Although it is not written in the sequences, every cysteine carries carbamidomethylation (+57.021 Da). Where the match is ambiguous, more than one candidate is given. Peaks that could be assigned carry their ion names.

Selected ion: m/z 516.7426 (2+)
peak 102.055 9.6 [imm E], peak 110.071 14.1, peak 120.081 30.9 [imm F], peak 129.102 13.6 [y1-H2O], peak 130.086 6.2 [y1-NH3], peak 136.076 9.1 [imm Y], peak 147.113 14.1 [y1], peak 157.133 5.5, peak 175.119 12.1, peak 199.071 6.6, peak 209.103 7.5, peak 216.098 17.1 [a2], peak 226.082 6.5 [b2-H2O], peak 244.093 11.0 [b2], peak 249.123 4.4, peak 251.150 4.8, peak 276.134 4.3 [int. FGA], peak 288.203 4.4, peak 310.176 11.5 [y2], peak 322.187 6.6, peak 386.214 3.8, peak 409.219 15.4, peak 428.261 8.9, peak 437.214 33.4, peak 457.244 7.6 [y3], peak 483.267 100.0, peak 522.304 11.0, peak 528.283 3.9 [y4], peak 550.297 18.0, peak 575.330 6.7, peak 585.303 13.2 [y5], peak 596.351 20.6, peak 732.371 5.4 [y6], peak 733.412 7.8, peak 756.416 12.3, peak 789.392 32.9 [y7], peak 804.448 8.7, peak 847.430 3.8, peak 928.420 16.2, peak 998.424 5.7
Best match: NEGFGAFYK (99%)
Elemental formula: C49H65N11O14
Matched intensity: 37%
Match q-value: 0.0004
Precursor neutral mass: 1031.471 Da
Order taken from the database: N1-E2

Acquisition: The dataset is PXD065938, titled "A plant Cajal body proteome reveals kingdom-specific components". The sample derives from Nicotiana benthamiana. The study isolates plant Cajal bodies from Nicotiana benthamiana leaves by fluorescence-activated nuclei and particle sorting of coilin-GFP-labelled particles and profiles them by label-free proteomics against nuclear input and negative-control samples. TurboID proximity labelling with Cajal body proteins as baits, against free TurboID, complements the isolated proteome. The deposited runs are search-engine peak list partitions, each pooling spectra from all samples of one experiment. Experimental condition: material: leaf nuclear fractions and isolated Cajal bodies; extract: fluorescence-activated sorted nuclei and particles, crosslink reversed; method: label-free, Orbitrap Exploris 480, top20 HCD; pooled peak list. Proteolysis: trypsin. Fragments with a clear isotope pattern were recalculated as singly charged ions.